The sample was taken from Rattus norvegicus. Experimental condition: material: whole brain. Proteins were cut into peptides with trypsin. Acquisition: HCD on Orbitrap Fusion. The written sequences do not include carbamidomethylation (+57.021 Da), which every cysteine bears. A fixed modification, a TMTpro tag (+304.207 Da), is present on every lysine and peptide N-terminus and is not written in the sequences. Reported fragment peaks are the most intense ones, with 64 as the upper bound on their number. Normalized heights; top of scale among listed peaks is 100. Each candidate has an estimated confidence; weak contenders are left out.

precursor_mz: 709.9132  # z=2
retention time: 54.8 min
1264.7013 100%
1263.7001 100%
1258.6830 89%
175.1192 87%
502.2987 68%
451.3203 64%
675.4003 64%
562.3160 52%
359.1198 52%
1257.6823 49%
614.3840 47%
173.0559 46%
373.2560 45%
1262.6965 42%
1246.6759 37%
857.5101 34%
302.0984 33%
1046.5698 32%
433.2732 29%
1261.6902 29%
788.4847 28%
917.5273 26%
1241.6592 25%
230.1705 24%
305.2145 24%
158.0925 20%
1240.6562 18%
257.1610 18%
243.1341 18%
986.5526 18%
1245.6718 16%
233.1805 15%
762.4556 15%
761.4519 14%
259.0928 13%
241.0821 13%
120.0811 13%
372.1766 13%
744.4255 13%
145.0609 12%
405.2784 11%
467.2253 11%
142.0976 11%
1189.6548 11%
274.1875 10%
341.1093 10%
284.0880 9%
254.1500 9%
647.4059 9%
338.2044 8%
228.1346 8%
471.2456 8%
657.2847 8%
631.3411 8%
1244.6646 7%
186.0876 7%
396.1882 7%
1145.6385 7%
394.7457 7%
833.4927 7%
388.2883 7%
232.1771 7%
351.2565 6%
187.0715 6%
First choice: QEILEEVVR
Estimated probability: 0.99
Lower-ranked matches: none
Elemental formula: C56[13C]7H108N14[15N]2O20
Calculated monoisotopic mass: 1417.8101 Da
Mass error: +1.2 ppm
Cleavages seen: 8 of 8
Order taken from the database: none
Peak assignments: 175.1192 y1, 274.1875 y2, 373.2560 y3, 502.2987 y4, 631.3411 y5, 744.4255 y6, 857.5101 y7, 986.5526 y8, 433.2732 b1, 562.3160 b2, 675.4003 b3, 788.4847 b4, 917.5273 b5, 1046.5698 b6, 1145.6385 b7, 158.0925 y1-NH3, 257.1610 y2-NH3, 405.2784 a1, 647.4059 a3, 372.1766 internal LEE, 471.2456 internal LEEV, 305.2145 cleaved tag